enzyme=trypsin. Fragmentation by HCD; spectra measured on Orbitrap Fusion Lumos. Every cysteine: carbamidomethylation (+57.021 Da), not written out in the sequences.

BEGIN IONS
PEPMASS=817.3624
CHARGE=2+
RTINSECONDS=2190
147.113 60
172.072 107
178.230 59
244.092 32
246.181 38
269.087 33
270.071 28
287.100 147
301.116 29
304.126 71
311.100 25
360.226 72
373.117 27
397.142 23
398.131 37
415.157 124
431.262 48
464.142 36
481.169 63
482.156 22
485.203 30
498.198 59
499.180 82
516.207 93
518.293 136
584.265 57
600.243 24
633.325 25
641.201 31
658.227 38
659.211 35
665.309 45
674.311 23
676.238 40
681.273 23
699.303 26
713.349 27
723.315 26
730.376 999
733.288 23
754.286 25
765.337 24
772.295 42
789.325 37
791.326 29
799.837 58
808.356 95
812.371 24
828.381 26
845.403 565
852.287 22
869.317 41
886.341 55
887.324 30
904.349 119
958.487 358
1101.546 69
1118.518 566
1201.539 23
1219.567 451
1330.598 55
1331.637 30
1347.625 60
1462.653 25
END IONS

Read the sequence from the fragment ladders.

Converting the precursor at m/z 817.3624 (2+) to neutral mass gives 1632.710 Da.

Start at 19.018 (water plus a proton) and follow the y series from the C-terminus:
y1 147.113: +128.095 = K
y2 246.181: +99.068 = V
y3 360.226: +114.045 = N
y4 431.262: +71.036 = A
y5 518.293: +87.031 = S
y6 633.325: +115.032 = D
y7 730.376: +97.051 = P
y8 845.403: +115.027 = D
y9 958.487: +113.084 = L/I
y10 1118.518: +160.031 = C(+57.02)
y11 1219.567: +101.049 = T
y12 1347.625: +128.058 = Q
y13 1462.653: +115.028 = D
Last y ion to MH+: 171.06 = a gap that fits G + N (order open)

b-ion series, N-terminus onward, starting at 1.007 (a proton):
b2 172.072: +171.065 = a gap that fits G + N (order open)
b3 287.100: +115.028 = D
b4 415.157: +128.057 = Q
b5 516.207: +101.050 = T
b6 676.238: +160.031 = C(+57.02)
b7 789.325: +113.087 = L/I
b8 904.349: +115.024 = D

What the steps support is (171.065 Da)DQTCLDPDSANVK; they leave the rest open. Mass does not tell L from I, so L stands for either.

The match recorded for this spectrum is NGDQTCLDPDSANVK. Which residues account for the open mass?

NG accounts for the 171.065 gap (calc. 171.064).
The peptide's calculated mass is 1632.705 Da.

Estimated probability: 0.99
Peak annotations: 147.113 [y1]; 172.072 [b2]; 244.092 [internal-DQ]; 246.181 [y2]; 269.087 [b3-H2O]; 270.071 [b3-NH3]; 287.100 [b3]; 301.116 [internal-GDQ]; 360.226 [y3]; 398.131 [b4-NH3]; 415.157 [b4]; 431.262 [y4]; 485.203 [internal-PDSAN]; 498.198 [b5-H2O]; 499.180 [b5-NH3]; 516.207 [b5]; 518.293 [y5]; 584.265 [internal-PDSANV]; 633.325 [y6]; 658.227 [b6-H2O]; 659.211 [b6-NH3]; 665.309 [y12-H2O^2]; 674.311 [y12^2]; 676.238 [b6]; 713.349 [y7-NH3]; 723.315 [y13-NH3^2]; 730.376 [y7]; 772.295 [b7-NH3]; 789.325 [b7]; 808.356 [p-H2O^2]; 828.381 [y8-NH3]; 845.403 [y8]; 886.341 [b8-H2O]; 887.324 [b8-NH3]; 904.349 [b8]; 958.487 [y9]; 1118.518 [y10]; 1219.567 [y11]; 1330.598 [y12-NH3]; 1347.625 [y12]; 1462.653 [y13]